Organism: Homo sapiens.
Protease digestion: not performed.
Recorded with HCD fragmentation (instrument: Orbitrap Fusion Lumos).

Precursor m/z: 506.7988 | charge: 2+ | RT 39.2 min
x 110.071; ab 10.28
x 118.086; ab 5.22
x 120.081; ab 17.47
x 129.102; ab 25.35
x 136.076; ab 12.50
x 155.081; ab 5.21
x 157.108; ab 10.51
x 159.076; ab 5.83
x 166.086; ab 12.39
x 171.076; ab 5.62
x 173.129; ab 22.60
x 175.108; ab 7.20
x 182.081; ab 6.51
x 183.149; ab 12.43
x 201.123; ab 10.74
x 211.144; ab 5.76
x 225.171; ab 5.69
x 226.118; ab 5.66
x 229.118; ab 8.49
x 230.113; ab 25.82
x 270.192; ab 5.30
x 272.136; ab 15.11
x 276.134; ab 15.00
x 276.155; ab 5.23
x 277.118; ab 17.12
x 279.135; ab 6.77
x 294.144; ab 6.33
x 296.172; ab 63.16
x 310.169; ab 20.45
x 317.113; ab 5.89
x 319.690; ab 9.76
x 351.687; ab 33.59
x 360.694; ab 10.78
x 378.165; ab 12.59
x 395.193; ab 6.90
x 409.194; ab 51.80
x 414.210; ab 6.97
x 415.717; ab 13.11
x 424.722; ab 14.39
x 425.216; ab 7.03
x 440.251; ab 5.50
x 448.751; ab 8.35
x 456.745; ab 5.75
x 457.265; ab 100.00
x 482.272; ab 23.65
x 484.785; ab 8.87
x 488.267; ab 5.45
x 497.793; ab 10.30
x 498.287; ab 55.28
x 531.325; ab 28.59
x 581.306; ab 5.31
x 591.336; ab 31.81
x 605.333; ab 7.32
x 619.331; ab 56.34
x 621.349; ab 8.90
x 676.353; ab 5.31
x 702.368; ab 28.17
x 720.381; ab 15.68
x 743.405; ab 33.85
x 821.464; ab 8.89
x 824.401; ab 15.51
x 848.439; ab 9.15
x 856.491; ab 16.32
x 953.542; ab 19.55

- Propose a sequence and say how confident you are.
  RLPDRVTGV, high

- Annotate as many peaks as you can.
  y_1	118.09
y_2	175.11
y_3	276.16
y_5	531.33
y_7	743.41
y_8	856.49
b_2	270.19
b_4	482.27
b_5^2+	319.69
b_5-NH3	621.35
b_7-NH3	821.46
prec-H2O^2+	497.79
prec-NH3^2+	498.29